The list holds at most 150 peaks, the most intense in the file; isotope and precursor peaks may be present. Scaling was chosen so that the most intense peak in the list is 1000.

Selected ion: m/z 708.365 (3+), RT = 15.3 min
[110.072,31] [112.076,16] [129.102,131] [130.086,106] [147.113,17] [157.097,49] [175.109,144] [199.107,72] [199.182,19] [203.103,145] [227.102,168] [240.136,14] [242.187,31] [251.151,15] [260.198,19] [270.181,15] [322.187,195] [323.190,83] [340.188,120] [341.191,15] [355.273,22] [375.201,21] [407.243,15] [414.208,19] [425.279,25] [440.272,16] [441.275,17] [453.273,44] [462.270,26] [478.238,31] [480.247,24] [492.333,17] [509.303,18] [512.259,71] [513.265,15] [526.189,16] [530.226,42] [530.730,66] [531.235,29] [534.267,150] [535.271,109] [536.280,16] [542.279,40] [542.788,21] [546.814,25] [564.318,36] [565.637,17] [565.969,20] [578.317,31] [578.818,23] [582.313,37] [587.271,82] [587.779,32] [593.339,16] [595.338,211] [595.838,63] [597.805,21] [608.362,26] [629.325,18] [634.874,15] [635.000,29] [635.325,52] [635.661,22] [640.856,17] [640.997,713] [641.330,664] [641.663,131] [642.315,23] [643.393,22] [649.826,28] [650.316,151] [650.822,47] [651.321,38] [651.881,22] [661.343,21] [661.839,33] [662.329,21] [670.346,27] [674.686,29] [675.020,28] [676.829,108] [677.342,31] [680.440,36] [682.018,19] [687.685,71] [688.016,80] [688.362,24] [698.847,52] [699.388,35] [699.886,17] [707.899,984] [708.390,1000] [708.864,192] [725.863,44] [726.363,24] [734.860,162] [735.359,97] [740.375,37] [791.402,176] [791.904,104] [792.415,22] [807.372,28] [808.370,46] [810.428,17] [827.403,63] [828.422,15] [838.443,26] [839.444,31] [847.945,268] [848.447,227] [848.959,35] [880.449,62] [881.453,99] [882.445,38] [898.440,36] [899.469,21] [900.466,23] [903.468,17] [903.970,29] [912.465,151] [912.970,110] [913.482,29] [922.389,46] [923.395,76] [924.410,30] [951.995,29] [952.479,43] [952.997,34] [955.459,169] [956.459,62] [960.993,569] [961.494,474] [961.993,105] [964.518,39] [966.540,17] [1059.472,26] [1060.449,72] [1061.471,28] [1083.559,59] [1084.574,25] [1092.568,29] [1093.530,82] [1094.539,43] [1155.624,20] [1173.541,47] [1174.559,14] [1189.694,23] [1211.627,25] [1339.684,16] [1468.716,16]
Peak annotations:
mz,ion
375.201,y3
512.259,y4
740.375,y6
827.403,y7
414.208,y7++
898.440,y8
955.459,y9
478.238,y9++
1083.559,y10
1211.627,y11
1339.684,y12
670.346,y12++
1468.716,y13
734.860,y13++
791.402,y14++
847.945,y15++
960.993,y17++
640.997,y17+++
674.686,y18+++
203.103,b2
542.279,b5
912.465,b8
597.805,y11-NH3++
661.343,y12-H2O++
661.839,y12-NH3++
725.863,y13-H2O++
839.444,y15-NH3++
903.468,y16-H2O++
903.970,y16-NH3++
951.995,y17-H2O++
952.479,y17-NH3++
175.109,a2
340.188,internal PEL
453.273,internal PELI
582.313,internal PELIE
110.072,immonium H
341.191,internal PEL 13C
513.265,y4 13C
641.330,y17+++ 13C
641.663,y17+++ 13C2
675.020,y18+++ 13C
726.363,y13-H2O++ 13C
735.359,y13++ 13C
791.904,y14++ 13C
848.447,y15++ 13C
956.459,y9 13C
961.494,y17++ 13C
961.993,y17++ 13C2
Top candidate: TTPELIEQQKGASVEHAER (confident, 99%)
Calculated mass: 2122.0655 Da
Share of listed intensity explained: 45%
Bonds covered: 14 of 18
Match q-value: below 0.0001
Source protein: NAD(P)H dehydrogenase (Quinone) (Amuc_1809, B2UN16)
Position in protein: 159-177
Protein's organism: Akkermansia muciniphila
Stretches of unproven order: P3-E4, V14-E15, A17-R19
Probable second peptide in the scan: LKLHDSADPDFR/2 at m/z 707.36, with b2 242.187, y2 322.187, b3 355.273, b4 492.333, y4 534.267, b8 880.449, y8 922.389

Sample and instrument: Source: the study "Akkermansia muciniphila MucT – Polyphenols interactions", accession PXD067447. The sample originates from Akkermansia muciniphila ATCC BAA-835. Sample details: strain: MucT (ATCC BAA-835); material: cells; medium: basal medium; treatment: vehicle control; time: 12 h. Proteolytic enzyme: trypsin. Spectra were acquired by HCD fragmentation; the instrument was Orbitrap Exploris 480.